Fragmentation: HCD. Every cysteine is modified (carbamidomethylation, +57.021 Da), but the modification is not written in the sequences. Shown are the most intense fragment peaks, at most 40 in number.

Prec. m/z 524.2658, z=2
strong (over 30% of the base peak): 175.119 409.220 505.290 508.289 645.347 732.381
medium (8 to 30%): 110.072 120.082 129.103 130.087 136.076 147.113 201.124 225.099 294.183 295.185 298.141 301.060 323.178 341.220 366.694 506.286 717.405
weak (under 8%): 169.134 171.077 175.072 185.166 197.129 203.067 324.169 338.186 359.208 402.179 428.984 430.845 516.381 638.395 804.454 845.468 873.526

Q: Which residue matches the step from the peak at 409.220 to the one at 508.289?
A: They sit 99.069 apart, and that matches valine (V) (residue mass 99.068).

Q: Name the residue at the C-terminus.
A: R, that is, arginine.

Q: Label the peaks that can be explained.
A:
110.072,immonium H
136.076,immonium Y
175.072,a2
175.119,y1
201.124,int SI
203.067,b2
225.099,int SH
298.141,b3-H2O
323.178,y5^2
324.169,int SHV
338.186,y2
366.694,y6^2
409.220,y3
508.289,y4
645.347,y5
732.381,y6
845.468,y7

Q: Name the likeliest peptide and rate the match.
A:
1. DSISHVAYR: 99%